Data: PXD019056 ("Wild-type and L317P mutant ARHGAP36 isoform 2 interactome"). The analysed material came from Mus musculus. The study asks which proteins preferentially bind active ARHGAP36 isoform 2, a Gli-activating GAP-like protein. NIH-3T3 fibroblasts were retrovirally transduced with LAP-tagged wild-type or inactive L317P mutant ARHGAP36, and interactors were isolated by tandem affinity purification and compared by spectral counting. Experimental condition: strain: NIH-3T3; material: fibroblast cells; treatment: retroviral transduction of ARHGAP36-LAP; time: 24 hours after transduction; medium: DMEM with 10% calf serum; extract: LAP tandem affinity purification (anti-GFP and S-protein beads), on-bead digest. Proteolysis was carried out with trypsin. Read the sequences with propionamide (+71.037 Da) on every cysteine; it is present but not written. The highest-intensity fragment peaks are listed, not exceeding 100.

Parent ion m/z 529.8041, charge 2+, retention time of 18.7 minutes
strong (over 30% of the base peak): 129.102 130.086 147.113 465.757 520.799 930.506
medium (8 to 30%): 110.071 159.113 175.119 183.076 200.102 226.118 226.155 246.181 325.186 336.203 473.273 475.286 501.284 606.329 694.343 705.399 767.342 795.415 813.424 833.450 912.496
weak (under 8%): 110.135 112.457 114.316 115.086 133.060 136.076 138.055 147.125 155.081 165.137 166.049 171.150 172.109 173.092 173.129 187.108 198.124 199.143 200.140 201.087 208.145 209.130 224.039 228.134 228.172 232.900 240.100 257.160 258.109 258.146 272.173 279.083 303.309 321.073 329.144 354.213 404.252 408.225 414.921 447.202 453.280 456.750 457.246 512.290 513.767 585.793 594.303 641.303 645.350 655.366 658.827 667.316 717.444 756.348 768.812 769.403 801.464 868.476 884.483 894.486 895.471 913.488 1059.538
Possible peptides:
1) KPQVMAGTVK, probability 99%
Modified residues: none
Molecular formula: C46H83N13O13S
Protein: Pescadillo homolog (Pes1, Q9EQ61)
Position in protein: 504-513
Residues the ladder does not order: G7-T8
Identified fragments:
m/z 129.102: y1-H2O+
m/z 130.086: y1-NH3+
m/z 147.113: y1+
m/z 198.124: int. PQ-CO
m/z 200.140: int. QV-CO
m/z 208.145: b2-H2O+
m/z 209.130: b2-NH3+
m/z 226.118: int. PQ
m/z 226.155: b2+
m/z 228.134: int. QV
m/z 228.172: y2-H2O+
m/z 246.181: y2+
m/z 258.146: int. GTV
m/z 325.186: int. PQV
m/z 336.203: b3-H2O+
m/z 354.213: b3+
m/z 404.252: y4+
m/z 408.225: y8-H2O++
m/z 453.280: b4+
m/z 456.750: b9++
m/z 457.246: y9-NH3++
m/z 465.757: y9++
m/z 475.286: y5+
m/z 520.799: parent-H2O++
m/z 606.329: y6+
m/z 655.366: b6+
m/z 705.399: y7+
m/z 795.415: b8-H2O+
m/z 813.424: b8+
m/z 833.450: y8+
m/z 894.486: b9-H2O+
m/z 895.471: b9-NH3+
m/z 912.496: b9+
m/z 913.488: y9-NH3+
m/z 930.506: y9+